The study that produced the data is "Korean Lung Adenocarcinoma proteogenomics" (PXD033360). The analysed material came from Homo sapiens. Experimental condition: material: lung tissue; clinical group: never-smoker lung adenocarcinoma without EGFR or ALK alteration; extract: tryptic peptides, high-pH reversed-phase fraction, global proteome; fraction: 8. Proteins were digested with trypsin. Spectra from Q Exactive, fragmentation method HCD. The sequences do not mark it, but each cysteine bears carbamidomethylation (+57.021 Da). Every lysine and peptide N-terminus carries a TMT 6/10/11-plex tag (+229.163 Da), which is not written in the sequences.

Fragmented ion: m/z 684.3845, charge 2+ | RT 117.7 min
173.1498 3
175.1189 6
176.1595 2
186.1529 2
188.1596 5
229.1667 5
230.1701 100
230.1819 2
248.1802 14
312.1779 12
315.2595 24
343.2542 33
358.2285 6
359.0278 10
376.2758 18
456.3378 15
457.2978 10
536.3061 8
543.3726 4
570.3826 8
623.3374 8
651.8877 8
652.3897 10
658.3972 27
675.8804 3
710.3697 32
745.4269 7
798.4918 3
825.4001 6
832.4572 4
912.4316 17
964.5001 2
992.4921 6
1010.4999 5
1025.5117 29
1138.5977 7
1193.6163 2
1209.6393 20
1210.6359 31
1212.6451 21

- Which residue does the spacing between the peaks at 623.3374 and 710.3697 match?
  That is a gap of 87.0323, so it matches serine (S) (residue mass 87.0320).

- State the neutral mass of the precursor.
  1366.754 Da; that is (m/z − 1.00728) times 2.

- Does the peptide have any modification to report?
  No.

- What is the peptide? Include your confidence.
  ILSDSSCK
P(correct): 99%

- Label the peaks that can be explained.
  376.28 (y1+); 536.31 (y2+); 623.34 (y3+); 710.37 (y4+); 825.40 (y5+); 912.43 (y6+); 1025.51 (y7+); 343.25 (b1+); 456.34 (b2+); 543.37 (b3+); 658.40 (b4+); 745.43 (b5+); 832.46 (b6+); 992.49 (b7+); 315.26 (a1+); 964.50 (a7+); 230.17 (tag ion)

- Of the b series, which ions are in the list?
  b1, b2, b3, b4, b5, b6 and b7.

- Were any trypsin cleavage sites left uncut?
  None.